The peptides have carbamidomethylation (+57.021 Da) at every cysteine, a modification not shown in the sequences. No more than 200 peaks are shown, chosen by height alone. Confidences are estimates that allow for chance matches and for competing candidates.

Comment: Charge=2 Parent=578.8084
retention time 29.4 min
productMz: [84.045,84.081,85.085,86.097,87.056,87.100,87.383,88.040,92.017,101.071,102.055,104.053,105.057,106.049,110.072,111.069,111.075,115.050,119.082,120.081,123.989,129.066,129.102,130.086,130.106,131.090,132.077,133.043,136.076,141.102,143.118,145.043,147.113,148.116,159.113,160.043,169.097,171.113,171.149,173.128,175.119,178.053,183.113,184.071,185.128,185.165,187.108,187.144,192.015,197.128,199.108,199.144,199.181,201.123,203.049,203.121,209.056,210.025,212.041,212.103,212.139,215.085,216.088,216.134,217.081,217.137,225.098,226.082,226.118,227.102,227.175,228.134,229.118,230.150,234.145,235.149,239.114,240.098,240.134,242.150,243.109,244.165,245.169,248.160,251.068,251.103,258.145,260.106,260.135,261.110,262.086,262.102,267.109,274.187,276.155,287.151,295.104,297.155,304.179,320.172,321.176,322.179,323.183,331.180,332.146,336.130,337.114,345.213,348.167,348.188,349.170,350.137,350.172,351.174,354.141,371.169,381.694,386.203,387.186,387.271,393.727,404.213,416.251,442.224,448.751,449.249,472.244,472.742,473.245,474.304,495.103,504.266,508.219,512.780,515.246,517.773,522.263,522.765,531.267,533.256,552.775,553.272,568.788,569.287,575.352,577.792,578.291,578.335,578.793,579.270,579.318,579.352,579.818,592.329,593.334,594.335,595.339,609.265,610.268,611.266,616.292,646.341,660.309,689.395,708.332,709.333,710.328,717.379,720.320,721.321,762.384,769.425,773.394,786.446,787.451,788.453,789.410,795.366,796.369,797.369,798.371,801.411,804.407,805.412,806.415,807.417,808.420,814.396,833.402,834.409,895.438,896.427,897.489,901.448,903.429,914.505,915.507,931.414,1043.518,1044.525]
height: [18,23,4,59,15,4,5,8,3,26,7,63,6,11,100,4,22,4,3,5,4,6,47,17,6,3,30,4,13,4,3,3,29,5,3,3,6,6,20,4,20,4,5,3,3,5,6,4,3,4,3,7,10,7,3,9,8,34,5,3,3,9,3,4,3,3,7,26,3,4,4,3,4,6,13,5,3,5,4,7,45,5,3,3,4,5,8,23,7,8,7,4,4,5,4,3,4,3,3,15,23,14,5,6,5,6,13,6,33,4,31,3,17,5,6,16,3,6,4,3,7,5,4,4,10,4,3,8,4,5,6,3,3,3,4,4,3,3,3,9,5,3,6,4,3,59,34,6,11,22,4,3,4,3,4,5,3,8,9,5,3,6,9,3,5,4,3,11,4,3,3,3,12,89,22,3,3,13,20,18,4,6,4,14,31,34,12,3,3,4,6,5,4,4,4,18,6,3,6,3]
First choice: NQQPNTSLVR - 99%
Mods: none; Formula: C47H81N17O17; Calculated mass: 1155.5996 Da; Backbone bonds with an ion: 8 of 9; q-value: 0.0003; Protein: Large ribosomal subunit protein eL33 (PLOB_00006102, A0ABN8QFV6); Taxon: Porites lobata; Neutral mass: 1155.602 Da
Assigned peaks: 175.119 = y1, 274.187 = y2, 387.271 = y3, 474.304 = y4, 575.352 = y5, 689.395 = y6, 786.446 = y7, 393.727 = y7 2+, 914.505 = y8, 243.109 = b2, 371.169 = b3, 769.425 = y7-NH3, 448.751 = y8-H2O 2+, 512.780 = y9-H2O 2+, 225.098 = b2-H2O, 226.082 = b2-NH3, 354.141 = b3-NH3, 87.056 = a1, 84.045 = immonium Q-NH3, 86.097 = immonium L/I, 101.071 = immonium Q, 87.100 = immonium L/I M+1, 449.249 = y8-H2O 2+ M+1, 787.451 = y7 M+1, 788.453 = y7 M+2, 915.507 = y8 M+1

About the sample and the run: The sample was prepared from Porites lobata. Peptides were generated by digestion with trypsin. The instrument in this experiment was Q Exactive; ions were fragmented by HCD.